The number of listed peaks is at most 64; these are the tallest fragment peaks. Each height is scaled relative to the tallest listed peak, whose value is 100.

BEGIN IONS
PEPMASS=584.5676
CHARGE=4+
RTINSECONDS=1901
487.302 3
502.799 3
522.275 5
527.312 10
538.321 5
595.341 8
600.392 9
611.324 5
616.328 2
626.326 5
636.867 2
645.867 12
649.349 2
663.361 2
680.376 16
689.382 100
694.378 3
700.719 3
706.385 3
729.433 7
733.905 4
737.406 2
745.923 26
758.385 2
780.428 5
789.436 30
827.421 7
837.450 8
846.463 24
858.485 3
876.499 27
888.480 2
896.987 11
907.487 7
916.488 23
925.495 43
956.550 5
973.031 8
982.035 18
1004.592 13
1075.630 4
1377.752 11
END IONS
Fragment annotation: y4 487.302 | y5 600.392 | y6 729.433 | y7 876.499 | y8 1004.592 | y8^2 502.799 | y9 1075.630 | y9^2 538.321 | y10^2 595.341 | y11^2 645.867 | y12 1377.752 | y12^2 689.382 | y13^2 745.923 | y14^2 789.436 | y15^2 846.463 | y16^2 896.987 | y17^2 925.495 | y18^2 982.035 | y20^3 706.385 | b8 758.385 | y7-H2O 858.485 | y11-H2O^2 636.867 | y12-H2O^2 680.376 | y13-NH3^2 737.406 | y14-H2O^2 780.428 | y15-H2O^2 837.450 | y16-NH3^2 888.480 | y17-H2O^2 916.488 | y18-H2O^2 973.031 | b7-H2O 626.326
Top candidate: FAGPLGTNSISTNAKFEIRSPK
Est. probability: 0.99
Not ruled out: nothing close
Mods: none
Elemental formula: C104H167N29O32
Calculated monoisotopic mass: 2334.2332 Da
Intensity explained: 89%
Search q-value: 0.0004
Observed mass: 2334.241 Da
Order not fixed by the main ion series: F1-A2, G3-P4, R19-K22

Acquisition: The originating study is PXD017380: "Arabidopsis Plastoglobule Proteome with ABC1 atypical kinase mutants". This sample is of Arabidopsis thaliana origin. Experimental condition: strain: Col-0; time: 2.5 weeks growth; medium: soil, 16 hour photoperiod. enzyme=trypsin. The peptides were measured on Q Exactive.